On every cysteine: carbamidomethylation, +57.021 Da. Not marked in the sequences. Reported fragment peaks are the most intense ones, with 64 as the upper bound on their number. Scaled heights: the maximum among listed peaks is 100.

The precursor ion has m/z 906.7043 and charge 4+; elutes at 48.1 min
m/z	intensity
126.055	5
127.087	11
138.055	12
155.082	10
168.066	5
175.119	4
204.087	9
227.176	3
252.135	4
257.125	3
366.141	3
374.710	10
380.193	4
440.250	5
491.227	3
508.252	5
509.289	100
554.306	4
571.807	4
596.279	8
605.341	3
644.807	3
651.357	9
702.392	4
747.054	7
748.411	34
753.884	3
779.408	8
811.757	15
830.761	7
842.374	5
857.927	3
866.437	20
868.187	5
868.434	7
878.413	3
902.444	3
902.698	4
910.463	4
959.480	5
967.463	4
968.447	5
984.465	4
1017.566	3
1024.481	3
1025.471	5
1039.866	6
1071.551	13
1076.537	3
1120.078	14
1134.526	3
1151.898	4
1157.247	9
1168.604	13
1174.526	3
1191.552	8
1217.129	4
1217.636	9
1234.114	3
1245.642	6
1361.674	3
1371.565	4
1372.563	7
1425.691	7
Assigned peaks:
mz,ion
127.087,a(2)
155.082,b(2)
175.119,y(1)
252.135,b(3)
257.125,internal-QQ
374.710,y(7)^2+
380.193,b(4)
491.227,b(5)-NH3
508.252,b(5)
554.306,y(5)
596.279,internal-PQQGGQ
605.341,internal-PPPQGK
651.357,y(6)
747.054,y(22)^3+
748.411,y(7)
753.884,y(15)^2+
779.408,y(23)^3+
811.757,y(24)^3+
830.761,y(25)^3+
857.927,y(17)-NH3^2+
866.437,y(17)^2+
868.187,y(34)^4+
868.434,y(34)^4+ M+1
878.413,b(9)
902.444,precursor-NH3^4+
902.698,precursor-NH3^4+ M+1
1071.551,y(21)^2+
1120.078,y(22)^2+
1134.526,b(11)
1157.247,y(34)^3+
1168.604,y(23)^2+
1174.526,b(12)-NH3
1191.552,b(12)
1217.129,y(24)^2+
1217.636,y(24)^2+ M+1
1245.642,y(25)^2+
Interpretation: GPPQQGGQQQQGPPPPQGKPQGPPQQGGHPPPPQGR
Match confidence: 90%
Close rivals: -
PTMs: none
Share of listed intensity explained: 55%
Protein: Salivary acidic proline-rich phosphoprotein 1/2 (PRH1, P02810)
Location: 72-107
Taxon: Homo sapiens
Observed mass: 3622.788 Da

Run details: Origin (species): Homo sapiens. Recorded for this sample: material: stimulated saliva; extract: LysC and trypsin digest; method: nano-LC C18 reversed phase, Q Exactive HF, top12 DDA HCD. The fragments were produced by HCD.